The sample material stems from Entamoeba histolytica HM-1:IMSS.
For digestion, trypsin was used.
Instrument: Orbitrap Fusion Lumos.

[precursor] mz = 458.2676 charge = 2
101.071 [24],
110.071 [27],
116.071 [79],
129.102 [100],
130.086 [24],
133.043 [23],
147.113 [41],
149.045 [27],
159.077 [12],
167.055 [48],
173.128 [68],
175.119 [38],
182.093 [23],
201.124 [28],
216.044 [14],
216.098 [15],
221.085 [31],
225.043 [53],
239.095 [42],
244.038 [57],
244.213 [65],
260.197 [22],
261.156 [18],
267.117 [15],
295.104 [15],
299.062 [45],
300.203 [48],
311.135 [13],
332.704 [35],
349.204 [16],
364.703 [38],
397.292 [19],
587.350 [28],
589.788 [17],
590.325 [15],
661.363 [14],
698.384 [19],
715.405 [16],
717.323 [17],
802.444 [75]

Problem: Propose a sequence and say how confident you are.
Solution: ISQQAQIK (confident)

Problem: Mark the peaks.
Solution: y1 147.113, y2 260.197, y5 587.350, y6 715.405, y7 802.444, b2 201.124, y1-H2O 129.102, y1-NH3 130.086, y6-NH3 698.384, a2 173.128, immonium Q 101.071

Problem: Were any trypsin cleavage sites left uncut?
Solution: No missed sites.

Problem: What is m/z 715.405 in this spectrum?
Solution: What appears at m/z 715.405 is y6, namely the last 6 residues (QQAQIK), charge 1+.

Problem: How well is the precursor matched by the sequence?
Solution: The calculated m/z is 458.2665, so the error is +2.3 ppm.